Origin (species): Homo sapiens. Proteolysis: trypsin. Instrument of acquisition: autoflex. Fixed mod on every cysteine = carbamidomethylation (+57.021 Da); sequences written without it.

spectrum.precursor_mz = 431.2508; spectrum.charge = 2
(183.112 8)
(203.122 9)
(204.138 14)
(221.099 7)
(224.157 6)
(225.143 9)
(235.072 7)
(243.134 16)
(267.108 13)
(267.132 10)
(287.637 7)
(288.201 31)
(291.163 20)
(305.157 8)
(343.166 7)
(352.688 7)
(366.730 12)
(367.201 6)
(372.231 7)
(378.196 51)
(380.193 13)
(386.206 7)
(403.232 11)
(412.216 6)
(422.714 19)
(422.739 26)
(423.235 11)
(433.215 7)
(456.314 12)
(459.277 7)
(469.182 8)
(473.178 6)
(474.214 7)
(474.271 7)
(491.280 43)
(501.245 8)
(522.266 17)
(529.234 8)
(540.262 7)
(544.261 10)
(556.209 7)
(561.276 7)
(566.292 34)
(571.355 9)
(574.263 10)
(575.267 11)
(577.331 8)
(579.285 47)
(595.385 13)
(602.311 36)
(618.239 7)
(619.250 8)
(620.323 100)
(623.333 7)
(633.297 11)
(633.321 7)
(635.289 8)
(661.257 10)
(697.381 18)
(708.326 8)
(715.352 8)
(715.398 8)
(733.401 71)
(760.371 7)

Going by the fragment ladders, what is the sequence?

Precursor (2+) at m/z 431.2508: neutral mass 860.487 Da.

The y series goes from the C-terminus, and its starting value is water plus a proton (19.018):
y2 204.138: +185.120 = a gap that fits G + K (order open)
y3 291.163: +87.025 = S
y4 378.196: +87.033 = S
y5 491.280: +113.084 = L/I
y6 620.323: +129.043 = E
y7 733.401: +113.078 = L/I
Last y ion to MH+: 128.09 = K

From a start of one proton (1.007), the b ions read from the N-terminal end:
b ion 571.355: +570.348 = residues not identified by this step
b ion 715.398: +144.043 = a gap that fits G + S (order open)
From the last b ion to the whole peptide (MH+ - H2O): 128.09 = K

Given the precursor mass, the b ion at 715.398 and the y ion at 204.138 break bonds that are 57.03 apart: G

KLEISSGK is the matched peptide, and its calculated mass is 860.497 Da. Caveat: nothing in these steps tells L from I.

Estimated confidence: 99%
Marked peaks: 620.323 is y6+, 733.401 is y7+, 378.196 is y4+, 491.280 is y5+, 602.311 is y6-H2O+, 422.739 is precursor-NH3++, 291.163 is y3+, 697.381 is b7-H2O+, 243.134 is int LE, 204.138 is y2+, 571.355 is b5+, 715.398 is b7+, 367.201 is y7++